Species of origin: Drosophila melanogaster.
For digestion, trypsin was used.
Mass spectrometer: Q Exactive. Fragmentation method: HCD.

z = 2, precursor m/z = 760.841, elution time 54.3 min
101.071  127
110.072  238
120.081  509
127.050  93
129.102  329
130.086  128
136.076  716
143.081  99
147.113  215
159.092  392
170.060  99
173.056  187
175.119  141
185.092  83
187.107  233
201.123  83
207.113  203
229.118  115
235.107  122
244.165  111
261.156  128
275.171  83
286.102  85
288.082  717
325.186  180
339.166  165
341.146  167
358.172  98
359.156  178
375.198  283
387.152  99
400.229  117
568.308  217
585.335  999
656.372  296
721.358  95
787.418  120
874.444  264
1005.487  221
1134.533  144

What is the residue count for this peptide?
14 residues.

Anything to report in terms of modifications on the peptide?
No reportable modification.

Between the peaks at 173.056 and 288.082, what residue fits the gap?
Gap 115.026: aspartate (D), residue mass 115.027.

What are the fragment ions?
y1-18 (129.102); y1-17 (130.086); y1 (147.113); b2 (173.056); int(VE-28) (201.123); int(VE) (229.118); y2 (261.156); b3 (288.082); int(PLN) (325.186); y3-17 (358.172); a4 (359.156); y3 (375.198); b4 (387.152); y5-17 (568.308); y5 (585.335); y6 (656.372); y7 (787.418); y8 (874.444); y9 (1005.487); y10 (1134.533)

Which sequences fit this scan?
GDDVEMSMAPLNNK
ID confidence: almost certain
Runners-up: n/a

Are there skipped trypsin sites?
No missed sites.